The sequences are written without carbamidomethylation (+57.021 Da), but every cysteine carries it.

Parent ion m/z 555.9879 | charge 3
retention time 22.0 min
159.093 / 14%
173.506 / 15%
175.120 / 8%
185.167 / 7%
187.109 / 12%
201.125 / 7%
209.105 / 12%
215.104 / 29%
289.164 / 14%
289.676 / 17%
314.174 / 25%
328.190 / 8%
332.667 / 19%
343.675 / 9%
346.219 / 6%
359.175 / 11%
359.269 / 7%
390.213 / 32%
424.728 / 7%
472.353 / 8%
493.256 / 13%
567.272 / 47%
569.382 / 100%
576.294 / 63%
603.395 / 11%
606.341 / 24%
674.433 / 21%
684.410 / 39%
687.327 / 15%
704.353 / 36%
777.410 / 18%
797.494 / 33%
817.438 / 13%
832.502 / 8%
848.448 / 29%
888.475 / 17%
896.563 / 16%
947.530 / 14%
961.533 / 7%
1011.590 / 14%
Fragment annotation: 359.269 -> y3 +LVK, 472.353 -> y4 +I, 603.395 -> y5 +M, 674.433 -> y6 +A, 832.502 -> y8 +SA, 947.530 -> y9 +D, 493.256 -> b4, 606.341 -> b5 +L
Possible peptides:
1. VQHQLIDSAAMILVK: probable
Modifications: none; Chemical formula: C74H128N20O21S; Monoisotopic mass: 1664.9284 Da; Precursor mass error: +8.1 ppm; Bonds covered: 8 of 14; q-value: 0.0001; Protein's organism: Saccharomyces cerevisiae; Neutral mass: 1664.942 Da; Residues the ladder does not order: V1-Q4, S8-A9, L13-K15

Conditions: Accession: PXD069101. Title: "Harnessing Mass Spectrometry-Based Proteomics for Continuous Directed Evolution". The sample comes from Saccharomyces cerevisiae. Freeze-dried yeast cells lysed in SDS buffer with heat and sonication, SP3 trypsin digestion; nanoflow C18 reversed-phase LC (26 min gradient) on Orbitrap Fusion, DDA, label-free (MaxQuant LFQ). Recorded for this sample: method: nano C18 LC, Orbitrap Fusion DDA, label-free. The proteins were cleaved with trypsin. Fragmented by HCD.